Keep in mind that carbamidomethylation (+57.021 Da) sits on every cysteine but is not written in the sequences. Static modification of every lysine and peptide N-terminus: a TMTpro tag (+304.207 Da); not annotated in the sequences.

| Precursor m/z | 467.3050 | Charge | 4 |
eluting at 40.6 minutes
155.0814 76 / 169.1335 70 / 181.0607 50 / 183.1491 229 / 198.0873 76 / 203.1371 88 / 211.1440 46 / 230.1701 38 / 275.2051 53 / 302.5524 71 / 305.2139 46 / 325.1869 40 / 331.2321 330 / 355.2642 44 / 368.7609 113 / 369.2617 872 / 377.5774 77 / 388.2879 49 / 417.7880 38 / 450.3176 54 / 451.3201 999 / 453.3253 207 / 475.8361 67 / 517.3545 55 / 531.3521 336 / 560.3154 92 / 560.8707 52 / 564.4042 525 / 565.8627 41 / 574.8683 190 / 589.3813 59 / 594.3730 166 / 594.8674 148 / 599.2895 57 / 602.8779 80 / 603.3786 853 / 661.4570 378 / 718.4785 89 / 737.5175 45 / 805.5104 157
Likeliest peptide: KPVQSGPLK [99%]
Modified residues: only the fixed ones; Calculated mass: 1865.1920 Da; Mass error: -0.6 ppm; Taxon: Mus musculus; Observed mass: 1865.191 Da; Residues whose order the peaks leave open: V3-Q4
What each peak is: internal GP 155.0814, internal PL-CO 183.1491, internal PL 211.1440, intact tag 305.2139, internal PVQ 325.1869, y3++ 331.2321, b1++ 369.2617, b2++ 417.7880, y1 451.3201, b4++ 531.3521, y2 564.4042, b5-H2O++ 565.8627, b5++ 574.8683, b6-H2O++ 594.3730, b6-NH3++ 594.8674, b6++ 603.3786, y3 661.4570, y4 718.4785, b1 737.5175, y5 805.5104

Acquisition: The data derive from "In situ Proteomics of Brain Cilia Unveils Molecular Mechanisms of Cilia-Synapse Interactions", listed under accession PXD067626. Biological source: Mus musculus. Conditions of this sample: extract: streptavidin-enriched biotinylated proteins; fraction: fraction 11. Digested with trypsin. For these spectra the fragmentation method was HCD.